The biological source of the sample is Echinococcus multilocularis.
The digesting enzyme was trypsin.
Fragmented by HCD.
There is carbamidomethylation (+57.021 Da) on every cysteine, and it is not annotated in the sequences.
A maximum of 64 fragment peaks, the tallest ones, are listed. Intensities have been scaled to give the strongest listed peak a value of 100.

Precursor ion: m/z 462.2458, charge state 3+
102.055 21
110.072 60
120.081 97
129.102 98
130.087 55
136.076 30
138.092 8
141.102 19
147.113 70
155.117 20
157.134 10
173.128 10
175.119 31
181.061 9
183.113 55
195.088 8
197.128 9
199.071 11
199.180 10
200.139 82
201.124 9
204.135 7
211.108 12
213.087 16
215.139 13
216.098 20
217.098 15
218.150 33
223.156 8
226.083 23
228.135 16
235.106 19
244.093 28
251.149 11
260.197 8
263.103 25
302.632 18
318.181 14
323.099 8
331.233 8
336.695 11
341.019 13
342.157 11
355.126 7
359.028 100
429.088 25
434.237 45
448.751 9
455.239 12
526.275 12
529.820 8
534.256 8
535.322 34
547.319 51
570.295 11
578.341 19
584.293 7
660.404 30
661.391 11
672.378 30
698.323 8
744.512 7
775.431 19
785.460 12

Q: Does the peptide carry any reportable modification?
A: No.

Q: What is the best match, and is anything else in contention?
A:
1. LNENELHGFLAK, 99%

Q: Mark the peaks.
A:
* 102.06 = immonium E
* 110.07 = immonium H
* 120.08 = immonium F
* 129.10 = y1-H2O
* 130.09 = y1-NH3
* 147.11 = y1
* 200.14 = a2
* 201.12 = y2-NH3
* 211.11 = b2-NH3
* 218.15 = y2
* 228.14 = b2
* 318.18 = internal GFL
* 331.23 = y3
* 336.70 = y6++
* 342.16 = internal HGF
* 448.75 = y8-H2O++
* 455.24 = internal LHGF
* 535.32 = y5
* 570.30 = y10-H2O++
* 584.29 = b10++
* 672.38 = y6
* 785.46 = y7

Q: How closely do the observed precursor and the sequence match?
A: The calculated m/z equals 462.2455; accordingly, the error equals +0.7 ppm.

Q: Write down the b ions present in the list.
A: b2 and b10.

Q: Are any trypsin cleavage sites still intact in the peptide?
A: The peptide contains none.

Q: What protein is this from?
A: Nucleolin (EmuJ_000462200, A0A068Y5C6), residues 164 to 175.